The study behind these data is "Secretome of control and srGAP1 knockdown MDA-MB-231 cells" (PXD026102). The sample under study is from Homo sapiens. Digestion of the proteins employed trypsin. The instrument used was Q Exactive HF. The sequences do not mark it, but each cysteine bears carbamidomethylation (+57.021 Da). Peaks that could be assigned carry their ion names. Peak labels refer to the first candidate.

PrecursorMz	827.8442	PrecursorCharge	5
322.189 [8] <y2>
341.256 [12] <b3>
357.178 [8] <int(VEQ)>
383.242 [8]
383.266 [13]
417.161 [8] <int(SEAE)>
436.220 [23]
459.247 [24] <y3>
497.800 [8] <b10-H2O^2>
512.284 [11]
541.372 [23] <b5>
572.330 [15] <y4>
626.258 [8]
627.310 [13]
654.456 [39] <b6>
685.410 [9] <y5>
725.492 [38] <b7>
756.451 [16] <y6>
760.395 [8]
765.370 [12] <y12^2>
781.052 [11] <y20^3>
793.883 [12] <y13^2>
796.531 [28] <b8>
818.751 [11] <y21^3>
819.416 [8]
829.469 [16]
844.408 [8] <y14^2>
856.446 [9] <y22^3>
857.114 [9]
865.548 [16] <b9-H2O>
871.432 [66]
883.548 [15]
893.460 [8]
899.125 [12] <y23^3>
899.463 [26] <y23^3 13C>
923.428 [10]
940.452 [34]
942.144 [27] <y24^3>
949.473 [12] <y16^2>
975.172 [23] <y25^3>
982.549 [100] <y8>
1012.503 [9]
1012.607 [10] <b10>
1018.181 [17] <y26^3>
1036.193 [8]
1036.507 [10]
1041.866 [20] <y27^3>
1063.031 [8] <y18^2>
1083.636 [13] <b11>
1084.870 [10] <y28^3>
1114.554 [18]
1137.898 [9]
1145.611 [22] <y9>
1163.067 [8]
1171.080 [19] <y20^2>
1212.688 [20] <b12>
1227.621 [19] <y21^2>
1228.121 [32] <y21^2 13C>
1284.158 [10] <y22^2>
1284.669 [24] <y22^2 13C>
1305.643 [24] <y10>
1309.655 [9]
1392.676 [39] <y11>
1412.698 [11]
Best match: KIVSLLAASEAEVEQLLSERAPLTGHSCYPEALLHFR
Chance of being right: 99%
Mods: only the fixed ones
Molecular formula: C184H296N50O56S
Monoisotopic mass: 4134.1572 Da
Error: +6.6 ppm
Matched intensity: 71%
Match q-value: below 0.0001
Precursor neutral mass: 4134.185 Da
Residues the ladder does not order: K1-V3, S4-L5, S18-E19, R20-A21, P22-L23, P30-E31, F36-R37